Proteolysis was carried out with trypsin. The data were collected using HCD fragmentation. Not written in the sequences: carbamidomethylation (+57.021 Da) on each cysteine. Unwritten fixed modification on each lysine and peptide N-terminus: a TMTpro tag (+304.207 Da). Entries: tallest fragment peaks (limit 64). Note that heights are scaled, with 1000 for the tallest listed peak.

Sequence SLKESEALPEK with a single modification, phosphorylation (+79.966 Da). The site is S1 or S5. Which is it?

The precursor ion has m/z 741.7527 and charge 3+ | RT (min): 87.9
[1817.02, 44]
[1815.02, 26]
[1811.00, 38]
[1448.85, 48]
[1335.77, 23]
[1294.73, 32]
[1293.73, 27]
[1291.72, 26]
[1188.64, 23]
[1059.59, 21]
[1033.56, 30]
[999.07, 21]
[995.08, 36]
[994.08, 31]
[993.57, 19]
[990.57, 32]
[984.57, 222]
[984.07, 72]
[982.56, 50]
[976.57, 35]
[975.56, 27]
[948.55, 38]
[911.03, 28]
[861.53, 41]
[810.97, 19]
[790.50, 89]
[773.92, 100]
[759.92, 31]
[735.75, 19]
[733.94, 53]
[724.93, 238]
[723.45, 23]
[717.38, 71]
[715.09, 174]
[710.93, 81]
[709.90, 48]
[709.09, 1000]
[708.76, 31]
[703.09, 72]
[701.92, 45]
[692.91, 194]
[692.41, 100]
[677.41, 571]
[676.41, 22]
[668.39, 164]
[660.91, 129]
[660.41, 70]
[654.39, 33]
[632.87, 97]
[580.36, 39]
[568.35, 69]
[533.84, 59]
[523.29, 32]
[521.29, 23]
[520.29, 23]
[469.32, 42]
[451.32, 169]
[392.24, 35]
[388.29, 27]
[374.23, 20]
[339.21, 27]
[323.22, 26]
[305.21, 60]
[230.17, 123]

Evidence: b1 at 392.24, b3(2+) at 469.32 and b4(2+) at 533.84. Fits S5. Does not fit S1. The modification lies on S5, hence SLKES(+79.97)EALPEK.

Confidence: firm
What each peak is:
precursor-98(3+) 709.09
y3 677.41
b8-98(2+) 724.93
y1 451.32
b7-98(2+) 668.39
b8(2+) 773.92
b6-98(2+) 632.87
y4 790.50
b7(2+) 717.38
b5-98(2+) 568.35
cleaved tag 305.21
b4(2+) 533.84
b8-98 1448.85
b3(2+) 469.32
y5 861.53
y2 580.36
b1 392.24
y6 990.57
y3(2+) 339.21
b7-98 1335.77
y8-98 1188.64
y7-98 1059.59
y9-98(2+) 810.97
precursor-18(3+) 735.75